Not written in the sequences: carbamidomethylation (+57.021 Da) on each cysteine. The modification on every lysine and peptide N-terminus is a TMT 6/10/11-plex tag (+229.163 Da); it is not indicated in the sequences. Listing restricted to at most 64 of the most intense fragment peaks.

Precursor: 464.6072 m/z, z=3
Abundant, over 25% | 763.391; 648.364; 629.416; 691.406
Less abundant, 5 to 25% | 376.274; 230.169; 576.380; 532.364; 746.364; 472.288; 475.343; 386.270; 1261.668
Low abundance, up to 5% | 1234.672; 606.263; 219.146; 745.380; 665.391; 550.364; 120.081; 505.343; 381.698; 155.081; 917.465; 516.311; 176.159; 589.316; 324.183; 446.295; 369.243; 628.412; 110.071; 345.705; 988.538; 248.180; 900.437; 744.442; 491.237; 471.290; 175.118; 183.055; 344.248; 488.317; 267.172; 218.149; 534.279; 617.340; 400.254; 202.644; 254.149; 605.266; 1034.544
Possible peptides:
1. RFDDPGVK | 99%
Elemental formula: C57[13C]8H104N14[15N]2O17; Share of listed intensity explained: 70%; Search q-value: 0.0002; Protein's organism: Nematostella vectensis; Residues whose order the peaks leave open: none
Identified fragments: y1 (376.274), y2 (475.343), y3 (532.364), y4 (629.416), y5 (744.442), b1 (386.270), b2(2+) (267.172), b3 (648.364), b4 (763.391), b6 (917.465), b2-NH3 (516.311), b4-H2O (745.380), b4-NH3 (746.364), b6-NH3 (900.437), a2 (505.343), int. PG (155.081), int. PGV (254.149), immonium F (120.081), whole tag (230.169)

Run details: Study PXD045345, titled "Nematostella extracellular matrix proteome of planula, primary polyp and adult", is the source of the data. This sample is of Nematostella vectensis origin. The study defines the extracellular matrix proteome (matrisome) of the sea anemone Nematostella vectensis and how it changes across life stages. Decellularized mesoglea from planula larvae (3 dpf), primary polyps (10 dpf) and adults was analysed in biological triplicates by TMT9plex quantitative proteomics with high pH fractionation. Sample details: material: decellularized mesoglea (extracellular matrix). The proteins had been digested by trypsin. Data were collected on Q Exactive.